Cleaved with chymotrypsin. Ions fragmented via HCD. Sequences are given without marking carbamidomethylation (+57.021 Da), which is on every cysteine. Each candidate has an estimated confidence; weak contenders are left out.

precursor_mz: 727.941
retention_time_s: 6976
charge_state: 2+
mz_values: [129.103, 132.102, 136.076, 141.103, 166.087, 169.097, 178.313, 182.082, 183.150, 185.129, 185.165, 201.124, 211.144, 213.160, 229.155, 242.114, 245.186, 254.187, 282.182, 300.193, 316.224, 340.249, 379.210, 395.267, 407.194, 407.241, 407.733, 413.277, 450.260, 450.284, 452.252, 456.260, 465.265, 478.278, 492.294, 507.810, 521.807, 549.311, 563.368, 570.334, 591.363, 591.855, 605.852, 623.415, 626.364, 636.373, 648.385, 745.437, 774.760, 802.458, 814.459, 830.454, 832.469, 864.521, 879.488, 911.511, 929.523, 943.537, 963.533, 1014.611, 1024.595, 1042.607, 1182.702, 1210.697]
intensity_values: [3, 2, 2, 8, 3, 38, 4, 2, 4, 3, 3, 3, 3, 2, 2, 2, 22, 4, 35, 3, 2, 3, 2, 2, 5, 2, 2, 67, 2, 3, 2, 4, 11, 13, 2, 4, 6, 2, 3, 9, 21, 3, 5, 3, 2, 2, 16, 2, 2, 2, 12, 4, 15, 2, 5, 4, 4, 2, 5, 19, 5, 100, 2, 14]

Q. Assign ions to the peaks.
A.
132.102 y1 +L
245.186 y2 +L
316.224 y3 +A
413.277 y4 +P
623.415 y6 +PI
864.521 y9 +GPS
213.160 b2 +VI
407.241 b4 +GH
478.278 b5 +A
591.363 b6 +L
648.385 b7 +G
745.437 b8 +P
832.469 b9 +S
929.523 b10 +P
465.265 b10^2
1042.607 b11 +I
521.807 b11^2
570.334 b12^2 +P
1210.697 b13 +A
605.852 b13^2
395.267 y4-H2O
814.459 b9-H2O
407.733 b9-H2O^2
911.511 b10-H2O
456.260 b10-H2O^2
1024.595 b11-H2O
185.165 a2
450.284 a5
563.368 a6
1014.611 a11
1182.702 a13
141.103 PA-CO internal
169.097 PA internal
183.150 PI-CO internal
185.129 AL internal
211.144 PI internal
242.114 GPS internal
282.182 IPA internal
379.210 IGHA internal

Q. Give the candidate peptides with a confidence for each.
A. VIGHALGPSPIPALL
Probability: 99%

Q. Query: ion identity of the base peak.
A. m/z 1042.607 represents b11, namely the first 11 residues (VIGHALGPSPI), charge 1+.

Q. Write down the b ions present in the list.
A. b2, b4, b5, b6, b7, b8, b9, b10, b11, b12 and b13.